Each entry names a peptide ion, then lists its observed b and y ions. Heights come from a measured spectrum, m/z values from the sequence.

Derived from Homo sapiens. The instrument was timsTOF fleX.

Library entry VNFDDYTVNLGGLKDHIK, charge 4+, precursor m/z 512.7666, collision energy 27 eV
810.483	90	y7
855.352	69	b7
867.505	20	y8
980.589	27	y9
1094.632	100	y10

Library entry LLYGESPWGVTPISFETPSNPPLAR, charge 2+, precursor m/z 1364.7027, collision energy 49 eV
946.467	100	b8
952.521	39	y9
1003.488	67	b9
1081.564	84	y10
1102.557	16	b10
1203.604	41	b11

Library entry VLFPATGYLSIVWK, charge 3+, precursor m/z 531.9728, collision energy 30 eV
908.524	61	y7
962.535	100	b9
965.545	74	y8
1049.567	67	b10
1066.593	33	y9
1137.630	39	y10

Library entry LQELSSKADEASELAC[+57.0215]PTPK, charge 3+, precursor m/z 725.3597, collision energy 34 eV
630.309	80	b12++
658.341	62	b6
786.418	75	y7
915.433	100	b17++
915.460	72	y8
966.965	84	y18++
1002.492	87	y9
1030.994	72	y19++
1101.542	38	b10

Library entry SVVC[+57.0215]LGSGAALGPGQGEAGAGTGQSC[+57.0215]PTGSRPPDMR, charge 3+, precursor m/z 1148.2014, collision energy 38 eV
902.440	75	b10
1015.524	100	b11
1016.494	20	y9
1072.546	96	b12
1169.598	86	b13

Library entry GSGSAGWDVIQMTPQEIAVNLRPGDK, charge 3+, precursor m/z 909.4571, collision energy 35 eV
799.442	79	y7
817.348	62	b9
930.432	67	b10
955.512	72	y17++
969.548	19	y9
1005.046	78	y18++
1058.490	17	b11
1062.560	100	y19++
1156.079	98	b22++
1290.629	53	b25++

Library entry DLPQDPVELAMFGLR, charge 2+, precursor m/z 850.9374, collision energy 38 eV
694.370	88	y6
807.455	17	y7
894.420	75	b8
936.497	82	y8
1007.504	54	b9
1035.566	46	y9
1078.542	92	b10
1132.618	100	y10
1247.645	34	y11

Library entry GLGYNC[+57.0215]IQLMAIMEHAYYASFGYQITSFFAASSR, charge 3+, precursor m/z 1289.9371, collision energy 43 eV
872.426	69	y8
901.923	80	b16++
906.414	39	b8
973.474	23	y9
1019.498	100	b9

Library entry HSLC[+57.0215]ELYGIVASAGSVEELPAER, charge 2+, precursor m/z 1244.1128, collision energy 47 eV
960.424	18	b8
1029.521	24	y9
1073.508	17	b9
1086.543	15	y10
1157.580	100	y11
1243.614	61	b11
1244.612	23	y12

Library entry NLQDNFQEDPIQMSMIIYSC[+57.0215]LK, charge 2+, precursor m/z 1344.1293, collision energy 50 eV
860.390	13	b7
896.491	48	y7
989.432	100	b8
1027.531	52	y8
1104.459	13	b9
1114.563	34	y9

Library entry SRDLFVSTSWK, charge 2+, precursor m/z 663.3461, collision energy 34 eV
472.251	66	b4
805.420	20	b7
854.441	16	y7
906.468	60	b8
967.525	41	y8
993.500	100	b9
1082.552	87	y9

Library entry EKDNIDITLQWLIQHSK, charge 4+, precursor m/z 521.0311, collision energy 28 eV
911.510	46	y7
912.486	40	y15++
929.457	87	b8
1039.568	77	y8
1253.700	100	y10

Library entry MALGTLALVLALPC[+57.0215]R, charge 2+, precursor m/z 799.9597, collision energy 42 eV
828.476	28	y7
870.512	31	b9
941.560	43	y8
983.596	9	b10
1012.597	100	y9
1054.633	11	b11
1125.681	21	y10

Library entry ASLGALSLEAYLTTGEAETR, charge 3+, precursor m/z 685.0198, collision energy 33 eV
662.310	35	y6
842.462	40	b9
864.406	100	y8
913.499	87	b10
977.490	54	y9
1076.562	69	b11
1140.553	46	y10